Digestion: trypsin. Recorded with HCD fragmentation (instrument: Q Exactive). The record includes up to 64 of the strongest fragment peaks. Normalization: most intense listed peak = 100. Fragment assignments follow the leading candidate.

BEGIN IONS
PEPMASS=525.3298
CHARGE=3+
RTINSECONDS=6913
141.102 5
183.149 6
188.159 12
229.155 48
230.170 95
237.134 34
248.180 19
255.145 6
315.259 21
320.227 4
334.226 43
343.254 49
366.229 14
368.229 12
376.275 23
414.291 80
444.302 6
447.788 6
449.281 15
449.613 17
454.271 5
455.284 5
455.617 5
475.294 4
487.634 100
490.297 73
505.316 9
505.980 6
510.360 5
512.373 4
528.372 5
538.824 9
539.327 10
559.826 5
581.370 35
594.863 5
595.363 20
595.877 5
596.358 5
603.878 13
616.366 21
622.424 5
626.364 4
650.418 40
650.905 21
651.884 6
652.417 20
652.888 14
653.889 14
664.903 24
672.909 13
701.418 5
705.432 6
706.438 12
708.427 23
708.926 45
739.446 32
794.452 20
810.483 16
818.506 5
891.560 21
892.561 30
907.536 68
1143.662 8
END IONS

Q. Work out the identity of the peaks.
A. 229.155 is y2+, 230.170 is intact tag, 315.259 is a1+, 334.226 is b4++, 343.254 is b1+, 368.229 is y3-NH3+, 414.291 is b2+, 454.271 is y9++, 490.297 is b8++, 538.824 is b9++, 539.327 is b9++ isotope, 595.363 is b10++, 616.366 is y12++, 650.418 is b4-NH3+, 652.417 is y6+, 664.903 is b11-NH3++, 739.446 is y7+, 810.483 is y8+, 818.506 is b6-NH3+, 907.536 is y9+, 1143.662 is y11-NH3+

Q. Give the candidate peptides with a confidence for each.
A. {"(+229.16)-IAPRPASGPIRPI": "almost certain"}